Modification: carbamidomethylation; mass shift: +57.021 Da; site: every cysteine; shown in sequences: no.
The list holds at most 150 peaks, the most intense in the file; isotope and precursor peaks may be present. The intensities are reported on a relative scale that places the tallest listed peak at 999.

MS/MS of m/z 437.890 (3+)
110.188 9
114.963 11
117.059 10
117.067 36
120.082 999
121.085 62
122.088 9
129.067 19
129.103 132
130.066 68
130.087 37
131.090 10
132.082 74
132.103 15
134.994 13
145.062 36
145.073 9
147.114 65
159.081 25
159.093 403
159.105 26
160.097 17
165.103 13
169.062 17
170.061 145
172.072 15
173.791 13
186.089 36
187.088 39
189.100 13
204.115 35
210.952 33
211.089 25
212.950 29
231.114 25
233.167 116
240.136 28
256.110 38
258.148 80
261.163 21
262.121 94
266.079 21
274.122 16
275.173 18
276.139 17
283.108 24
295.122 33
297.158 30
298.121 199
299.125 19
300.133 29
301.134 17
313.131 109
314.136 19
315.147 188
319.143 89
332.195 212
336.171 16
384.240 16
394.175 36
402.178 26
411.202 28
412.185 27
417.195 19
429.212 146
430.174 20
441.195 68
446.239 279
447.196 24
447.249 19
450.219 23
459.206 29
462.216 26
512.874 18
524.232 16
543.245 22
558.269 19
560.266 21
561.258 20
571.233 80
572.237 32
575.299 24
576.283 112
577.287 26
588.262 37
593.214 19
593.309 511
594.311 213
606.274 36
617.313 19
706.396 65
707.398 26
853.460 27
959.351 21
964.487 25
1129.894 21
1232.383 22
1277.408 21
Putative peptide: GSWQFLFNGQK [near certain]
Modified residues: none; Elemental formula: C62H86N16O16; Matched intensity: 74%; Bond coverage: 8 of 10; Protein match: UL16-binding protein 1 (ULBP1, Q9BZM6); Taxon: Homo sapiens; Stretches of unproven order: G1-S2, W3-Q4
Annotation:
- 117.07: a2
- 120.08: Imm-F
- 121.09: Imm-F 13C
- 122.09: Imm-F 13C2
- 129.10: y1-H2O
- 130.09: y1-NH3
- 131.09: y1-NH3 13C
- 145.06: b2
- 147.11: y1
- 159.09: Imm-W
- 160.10: Imm-W 13C
- 172.07: int. NG
- 186.09: int. GQ
- 233.17: int. FL-CO
- 256.11: int. SW-H2O
- 258.15: y2-NH3
- 261.16: int. FL
- 262.12: int. FN
- 274.12: int. SW
- 275.17: y2
- 276.14: int. QF
- 297.16: y5++
- 300.13: int. NGQ
- 313.13: b3-H2O
- 314.14: b3-H2O 13C
- 315.15: int. WQ
- 319.14: int. FNG
- 332.20: y3
- 402.18: int. SWQ
- 429.21: y4-NH3
- 441.20: b4-H2O
- 446.24: y4
- 459.21: b4
- 462.22: int. WQF
- 575.30: int. WQFL
- 576.28: y5-NH3
- 577.29: y5-NH3 13C
- 588.26: b5-H2O
- 593.31: y5
- 594.31: y5 13C
- 606.27: b5
- 706.40: y6
- 707.40: y6 13C
- 853.46: y7
- 964.49: y8-NH3

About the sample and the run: Source organism: Homo sapiens. The proteins underwent trypsin digestion. These are HCD spectra.